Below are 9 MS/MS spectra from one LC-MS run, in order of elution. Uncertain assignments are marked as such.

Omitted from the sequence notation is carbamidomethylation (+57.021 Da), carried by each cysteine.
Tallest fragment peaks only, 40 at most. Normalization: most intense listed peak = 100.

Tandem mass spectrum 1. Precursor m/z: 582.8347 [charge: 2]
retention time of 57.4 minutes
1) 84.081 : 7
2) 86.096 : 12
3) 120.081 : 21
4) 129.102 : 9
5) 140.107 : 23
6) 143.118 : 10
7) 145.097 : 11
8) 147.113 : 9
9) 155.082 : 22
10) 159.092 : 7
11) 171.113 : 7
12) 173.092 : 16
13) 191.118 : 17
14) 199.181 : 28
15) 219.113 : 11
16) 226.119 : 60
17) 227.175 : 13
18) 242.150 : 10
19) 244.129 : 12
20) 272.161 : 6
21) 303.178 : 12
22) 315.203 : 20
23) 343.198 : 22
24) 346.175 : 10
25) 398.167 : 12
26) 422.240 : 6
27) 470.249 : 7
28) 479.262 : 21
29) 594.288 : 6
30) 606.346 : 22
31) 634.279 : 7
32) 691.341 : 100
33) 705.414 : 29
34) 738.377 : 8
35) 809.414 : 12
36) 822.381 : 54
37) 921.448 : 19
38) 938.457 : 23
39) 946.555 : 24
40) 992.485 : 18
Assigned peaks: 705.414 y(7), 946.555 y(9), 606.346 y(6), 120.081 imm F, 315.203 y(3)-H2O, 191.118 a(2), 219.113 b(2), 129.102 y(1)-H2O, 147.113 y(1), 84.081 imm K-NH3
Peptide matches: {"FAGK[+56.0262]VTTASVK": "40%"}

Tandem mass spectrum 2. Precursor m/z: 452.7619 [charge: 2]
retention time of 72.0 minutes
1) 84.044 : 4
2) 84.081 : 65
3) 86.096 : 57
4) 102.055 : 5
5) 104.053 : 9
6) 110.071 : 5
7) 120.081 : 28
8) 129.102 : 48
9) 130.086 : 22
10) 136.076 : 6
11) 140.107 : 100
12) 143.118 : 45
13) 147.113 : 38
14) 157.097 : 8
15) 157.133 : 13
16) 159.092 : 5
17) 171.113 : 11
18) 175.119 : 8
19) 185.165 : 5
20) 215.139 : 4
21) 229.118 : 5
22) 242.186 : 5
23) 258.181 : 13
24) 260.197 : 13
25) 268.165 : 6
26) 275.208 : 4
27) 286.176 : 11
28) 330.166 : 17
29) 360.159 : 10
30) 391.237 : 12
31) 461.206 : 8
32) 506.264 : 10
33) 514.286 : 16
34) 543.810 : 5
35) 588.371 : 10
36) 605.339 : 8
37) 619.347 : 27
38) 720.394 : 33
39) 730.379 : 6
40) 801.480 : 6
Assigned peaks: 84.081 imm K-NH3, 86.096 imm L/I, 129.102 y(1)-H2O, 147.113 y(1), 720.394 y(6), 619.347 y(5), 130.086 y(1)-NH3, 330.166 int. TLD, 514.286 b(4), 157.133 a(1), 258.181 a(2), 260.197 y(2), 391.237 y(3), 286.176 b(2), 360.159 int. LDM, 506.264 y(4), 104.053 imm M, 461.206 int. TLDM, 268.165 b(2)-H2O, 242.186 y(2)-H2O
Peptide matches: {"K[+56.0262]TLDMIK": "60%", "[+56.0262]-KTLDMIK": "25%"}
The site of the modification is ambiguous.

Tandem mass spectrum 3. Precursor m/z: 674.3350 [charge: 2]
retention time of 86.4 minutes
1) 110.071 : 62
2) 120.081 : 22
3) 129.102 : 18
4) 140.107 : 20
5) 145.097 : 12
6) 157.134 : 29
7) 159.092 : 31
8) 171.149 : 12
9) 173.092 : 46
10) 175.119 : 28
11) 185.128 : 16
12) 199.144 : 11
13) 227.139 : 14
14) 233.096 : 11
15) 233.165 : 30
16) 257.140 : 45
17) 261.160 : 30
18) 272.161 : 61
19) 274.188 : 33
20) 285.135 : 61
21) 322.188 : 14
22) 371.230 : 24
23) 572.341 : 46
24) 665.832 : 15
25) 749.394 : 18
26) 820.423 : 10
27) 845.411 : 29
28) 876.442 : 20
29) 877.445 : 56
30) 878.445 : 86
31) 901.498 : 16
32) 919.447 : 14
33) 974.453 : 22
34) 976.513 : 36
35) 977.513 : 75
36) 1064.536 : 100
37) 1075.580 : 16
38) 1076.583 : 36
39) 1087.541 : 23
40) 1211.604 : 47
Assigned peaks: 572.341 y(5), 159.092 imm W, 129.102 y(1)-H2O, 901.498 y(8), 665.832 p-NH3²⁺, 233.096 a(2)
Peptide matches: {"EMWTEVPK[+56.0262]SGK": "40%"}

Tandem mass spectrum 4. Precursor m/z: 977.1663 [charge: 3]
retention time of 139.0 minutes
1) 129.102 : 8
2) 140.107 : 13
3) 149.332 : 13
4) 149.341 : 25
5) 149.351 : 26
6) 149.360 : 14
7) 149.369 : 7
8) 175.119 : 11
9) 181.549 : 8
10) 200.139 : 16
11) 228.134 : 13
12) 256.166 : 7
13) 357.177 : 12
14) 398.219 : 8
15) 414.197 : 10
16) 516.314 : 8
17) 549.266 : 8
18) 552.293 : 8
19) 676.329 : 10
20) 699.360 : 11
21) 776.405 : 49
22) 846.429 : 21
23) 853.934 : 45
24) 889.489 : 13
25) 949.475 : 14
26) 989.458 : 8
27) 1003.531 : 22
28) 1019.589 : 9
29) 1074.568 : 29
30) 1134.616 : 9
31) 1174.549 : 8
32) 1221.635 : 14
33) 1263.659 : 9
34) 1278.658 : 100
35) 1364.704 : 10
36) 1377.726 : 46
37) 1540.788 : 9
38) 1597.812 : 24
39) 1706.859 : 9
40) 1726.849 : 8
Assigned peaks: 989.458 y(18)²⁺, 1174.549 y(21)²⁺, 129.102 y(1)-H2O
Peptide matches: {"LLAK[+56.0262]VEQLGAEGNVEESQKVMDEVEK picked at isotope +1": "40%"}

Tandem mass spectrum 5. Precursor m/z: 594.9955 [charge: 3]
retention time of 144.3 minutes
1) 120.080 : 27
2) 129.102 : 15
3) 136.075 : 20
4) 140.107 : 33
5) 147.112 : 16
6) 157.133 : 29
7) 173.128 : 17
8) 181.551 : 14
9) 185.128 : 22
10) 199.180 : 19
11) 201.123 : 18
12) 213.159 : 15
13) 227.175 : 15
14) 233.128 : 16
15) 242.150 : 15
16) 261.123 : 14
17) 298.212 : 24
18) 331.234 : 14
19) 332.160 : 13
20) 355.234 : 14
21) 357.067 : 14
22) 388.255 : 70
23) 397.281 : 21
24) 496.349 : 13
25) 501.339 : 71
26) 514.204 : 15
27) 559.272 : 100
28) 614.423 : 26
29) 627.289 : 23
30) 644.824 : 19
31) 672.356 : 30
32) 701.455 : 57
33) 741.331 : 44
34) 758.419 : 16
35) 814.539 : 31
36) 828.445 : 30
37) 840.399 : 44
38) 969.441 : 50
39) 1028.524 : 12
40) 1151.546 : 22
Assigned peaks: 501.339 y(4), 388.255 y(3), 701.455 y(6), 969.441 b(8), 741.331 b(6), 840.399 b(7), 814.539 y(7), 120.080 imm F, 614.423 y(5), 627.289 b(5), 1151.546 b(10)-H2O, 199.180 int. LL-CO, 201.123 int. LS, 173.128 int. LS-CO, 147.112 y(1), 227.175 int. LL, 514.204 b(4), 129.102 y(1)-H2O, 242.150 int. GK[+56.0262], 331.234 y(2), 355.234 int. LGK[+56.0262]
Peptide matches: {"DFNHINVELSLLGK[+56.0262]K": "90%"}
Modifications: propionylation on K14; Cleavages seen: 11 of 14

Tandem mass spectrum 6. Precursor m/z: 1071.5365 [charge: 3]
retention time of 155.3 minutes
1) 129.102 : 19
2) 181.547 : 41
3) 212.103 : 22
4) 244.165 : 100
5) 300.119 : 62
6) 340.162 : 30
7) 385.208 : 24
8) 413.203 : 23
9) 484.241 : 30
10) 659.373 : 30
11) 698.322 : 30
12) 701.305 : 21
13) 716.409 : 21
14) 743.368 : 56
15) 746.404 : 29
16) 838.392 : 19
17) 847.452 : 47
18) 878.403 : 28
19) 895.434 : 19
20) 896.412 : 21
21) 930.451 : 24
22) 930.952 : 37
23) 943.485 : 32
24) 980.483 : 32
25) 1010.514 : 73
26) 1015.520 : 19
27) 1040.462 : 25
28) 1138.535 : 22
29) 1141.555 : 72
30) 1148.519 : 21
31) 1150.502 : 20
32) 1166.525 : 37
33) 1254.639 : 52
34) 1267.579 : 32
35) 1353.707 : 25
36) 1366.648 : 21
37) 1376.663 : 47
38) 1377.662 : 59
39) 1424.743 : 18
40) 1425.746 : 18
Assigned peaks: 244.165 y(2), 1010.514 y(10), 1141.555 y(11), 300.119 int. PSD, 1377.662 b(12)+i, 1254.639 y(12), 847.452 y(9), 1376.663 b(12), 930.952 b(17)²⁺+i, 1166.525 b(10), 659.373 y(7), 340.162 int. NQP, 484.241 int. PSDIA, 746.404 y(8), 1353.707 y(13), 930.451 b(17)²⁺, 413.203 int. LPSD, 1138.535 a(10), 1148.519 b(10)-H2O, 716.409 int. PHSK[+56.0262]PL, 1015.520 y(20)-NH3²⁺, 838.392 b(15)²⁺, 129.102 y(1)-H2O, 1424.743 y(14), 1425.746 y(14)+i
Peptide matches: {"ASMENQPHSK[+56.0262]PLPSDIAVIMYTSGSTGLPK": "40%"}

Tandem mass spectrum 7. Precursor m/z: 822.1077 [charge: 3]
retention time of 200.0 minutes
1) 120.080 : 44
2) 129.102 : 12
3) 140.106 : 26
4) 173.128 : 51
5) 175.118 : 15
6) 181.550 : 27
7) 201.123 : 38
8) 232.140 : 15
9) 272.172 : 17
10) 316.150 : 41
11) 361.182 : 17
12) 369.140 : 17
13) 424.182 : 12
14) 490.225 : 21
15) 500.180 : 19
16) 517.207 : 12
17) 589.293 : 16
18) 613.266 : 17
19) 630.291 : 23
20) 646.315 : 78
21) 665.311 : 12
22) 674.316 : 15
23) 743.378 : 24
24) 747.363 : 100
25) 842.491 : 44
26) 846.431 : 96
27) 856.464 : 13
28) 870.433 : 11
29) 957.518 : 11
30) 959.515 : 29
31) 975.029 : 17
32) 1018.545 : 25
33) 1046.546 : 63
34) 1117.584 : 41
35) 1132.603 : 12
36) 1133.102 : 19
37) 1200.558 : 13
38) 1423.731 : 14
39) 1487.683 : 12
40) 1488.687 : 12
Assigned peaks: 173.128 a(2), 842.491 y(6), 316.150 b(3), 201.123 b(2), 1018.545 y(17)²⁺, 1133.102 y(19)²⁺+i, 975.029 y(16)²⁺, 175.118 y(1), 1423.731 y(11), 1132.603 y(19)²⁺, 957.518 y(7)
Peptide matches: {"SLDLSGLELLSEHLDPK[+56.0262]LLCR": "35%"}

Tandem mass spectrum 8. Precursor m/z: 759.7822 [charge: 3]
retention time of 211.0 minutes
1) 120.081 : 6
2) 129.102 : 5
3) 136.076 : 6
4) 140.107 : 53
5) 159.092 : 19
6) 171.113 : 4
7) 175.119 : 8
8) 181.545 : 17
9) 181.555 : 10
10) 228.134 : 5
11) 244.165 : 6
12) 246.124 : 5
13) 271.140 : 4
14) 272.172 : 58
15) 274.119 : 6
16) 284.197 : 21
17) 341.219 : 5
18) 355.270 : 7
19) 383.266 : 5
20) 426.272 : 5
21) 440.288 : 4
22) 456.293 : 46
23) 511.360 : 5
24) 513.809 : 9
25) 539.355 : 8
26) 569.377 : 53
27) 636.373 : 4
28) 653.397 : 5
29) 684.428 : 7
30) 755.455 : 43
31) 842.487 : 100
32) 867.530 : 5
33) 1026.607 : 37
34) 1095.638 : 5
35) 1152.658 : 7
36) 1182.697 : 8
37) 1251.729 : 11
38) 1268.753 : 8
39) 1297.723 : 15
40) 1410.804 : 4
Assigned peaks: 842.487 y(6), 272.172 y(2), 569.377 y(4), 456.293 y(3), 755.455 y(5), 1026.607 y(7), 284.197 b(3), 159.092 imm W, 1297.723 y(10), 1251.729 b(13), 513.809 y(7)²⁺, 1182.697 y(9), 175.119 y(1), 539.355 b(6), 355.270 a(4), 1152.658 b(12), 274.119 int. SW, 511.360 a(6), 383.266 b(4), 228.134 int. NL, 341.219 int. GVK[+56.0262], 246.124 int. SW-CO, 1095.638 b(11), 653.397 b(7), 867.530 b(9), 440.288 b(5), 271.140 int. GVN, 636.373 b(7)-NH3, 171.113 b(2), 1410.804 y(11)
Peptide matches: {"LGLVGVNLTLDGVK[+56.0262]SWLK[+56.0262]PR": "90%"}
Modifications: propionylation on K14 and propionylation on K18; Cleavages seen: 17 of 19

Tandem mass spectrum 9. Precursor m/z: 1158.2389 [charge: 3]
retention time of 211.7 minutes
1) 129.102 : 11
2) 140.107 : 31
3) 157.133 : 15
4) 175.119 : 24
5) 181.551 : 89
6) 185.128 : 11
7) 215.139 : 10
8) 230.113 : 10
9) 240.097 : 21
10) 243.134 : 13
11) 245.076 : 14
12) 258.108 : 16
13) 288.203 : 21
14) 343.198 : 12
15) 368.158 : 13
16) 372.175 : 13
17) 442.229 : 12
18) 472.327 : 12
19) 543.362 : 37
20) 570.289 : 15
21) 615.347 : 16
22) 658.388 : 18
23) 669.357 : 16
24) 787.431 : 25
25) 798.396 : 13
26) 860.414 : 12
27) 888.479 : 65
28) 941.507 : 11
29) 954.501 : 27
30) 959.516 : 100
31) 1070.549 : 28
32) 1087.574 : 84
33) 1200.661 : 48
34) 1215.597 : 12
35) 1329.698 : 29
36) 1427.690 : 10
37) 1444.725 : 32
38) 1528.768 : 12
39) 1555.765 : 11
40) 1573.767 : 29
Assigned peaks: 959.516 y(8), 1087.574 y(9), 888.479 y(7), 1200.661 y(10), 543.362 y(4), 1444.725 y(12), 1329.698 y(11), 1573.767 y(13), 1070.549 y(9)-NH3, 787.431 y(6), 175.119 y(1), 288.203 y(2), 240.097 int. EQ-H2O, 658.388 y(5), 669.357 b(6), 258.108 int. EQ, 570.289 b(5), 157.133 a(2), 245.076 int. ED, 243.134 int. LE, 798.396 b(7), 372.175 int. LEE, 343.198 int. TQL, 1528.768 b(13), 472.327 y(3), 442.229 b(4), 941.507 y(8)-H2O, 1555.765 y(13)-H2O, 185.128 b(2), 215.139 int. LE-CO, 230.113 int. TQ, 1427.690 y(12)-NH3
Peptide matches: {"ALEQQVEEMKTQLEELEDELQATEDAK[+56.0262]LR": "90%"}
Modifications: propionylation on K27; Cleavages seen: 19 of 28

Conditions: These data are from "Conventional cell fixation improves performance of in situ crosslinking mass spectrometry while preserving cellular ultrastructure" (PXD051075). Species listed for the study: Escherichia coli and Homo sapiens. Live, formaldehyde-fixed or fixed+permeabilized A549 cells labeled with 1 mM NHS ester for 30 min, Tris-quenched, formaldehyde reversed by boiling, SP3 cleanup, trypsin digest, C18 ZipTip; nanoLC C18 50 cm, Orbitrap Eclipse DDA stepped HCD. enzyme=trypsin. Acquisition: HCD on Orbitrap Eclipse.